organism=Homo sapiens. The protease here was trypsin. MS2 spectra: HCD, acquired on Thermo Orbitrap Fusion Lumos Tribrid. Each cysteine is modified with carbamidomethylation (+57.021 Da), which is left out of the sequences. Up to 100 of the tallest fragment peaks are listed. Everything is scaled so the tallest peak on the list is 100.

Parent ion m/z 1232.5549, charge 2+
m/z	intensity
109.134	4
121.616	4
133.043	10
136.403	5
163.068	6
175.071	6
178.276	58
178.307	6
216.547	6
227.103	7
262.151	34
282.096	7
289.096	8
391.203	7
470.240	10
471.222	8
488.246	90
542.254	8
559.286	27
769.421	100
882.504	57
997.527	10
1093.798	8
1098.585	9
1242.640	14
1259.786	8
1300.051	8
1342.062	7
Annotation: [(262.15, "y2"), (488.25, "y4"), (559.29, "y5"), (769.42, "y7"), (882.50, "y8"), (997.53, "y9"), (1098.59, "y10"), (1242.64, "y12"), (470.24, "y4-H2O"), (471.22, "y4-NH3"), (542.25, "y5-NH3"), (227.10, "PE internal"), (289.10, "CQ internal"), (133.04, "immonium C(cam)")]
Proposed sequence: LSACGSACQGTEGSTDLPLAPESR - 90%
Mods: only the fixed ones; Chemical formula: C98H162N30O40S2; Precursor error: -2.2 ppm; Share of listed intensity explained: 74%; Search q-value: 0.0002; Protein: Angiopoietin-related protein 4 (ANGPTL4, Q9BY76); Taxon: Homo sapiens; Precursor neutral mass: 2463.095 Da; Residues the ladder does not order: L1-E12, G13-S14, P18-L19, P21-E22, S23-R24